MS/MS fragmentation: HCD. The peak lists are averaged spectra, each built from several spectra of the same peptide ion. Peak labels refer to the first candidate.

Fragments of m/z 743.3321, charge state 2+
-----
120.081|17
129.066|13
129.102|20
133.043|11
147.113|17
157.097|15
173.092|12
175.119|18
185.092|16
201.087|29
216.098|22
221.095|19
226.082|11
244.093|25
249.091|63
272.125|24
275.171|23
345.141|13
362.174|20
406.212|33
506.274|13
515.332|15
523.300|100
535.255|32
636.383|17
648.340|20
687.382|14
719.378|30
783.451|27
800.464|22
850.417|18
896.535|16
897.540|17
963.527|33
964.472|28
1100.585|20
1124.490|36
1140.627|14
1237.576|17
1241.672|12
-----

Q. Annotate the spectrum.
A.
147.113 → y1 +K
275.171 → y3 +GA
406.212 → y4 +M
535.255 → y5 +E
648.340 → y6 +I
719.378 → y7 +A
850.417 → y8 +M
1124.490 → y10 +C(cam)N
1237.576 → y11 +L
249.091 → b2 +M(ox)T
362.174 → b3 +L
129.102 → y1-H2O
185.092 → b2-CH4SO
221.095 → a2
133.043 → Imm-C(cam)

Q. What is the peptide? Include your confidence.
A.
1. M(ox)TLC(cam)NMAIEMGAK (99%)

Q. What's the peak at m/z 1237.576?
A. The signal at m/z 1237.576 is annotated y11: the last 11 residues (LCNMAIEMGAK), charge 1+.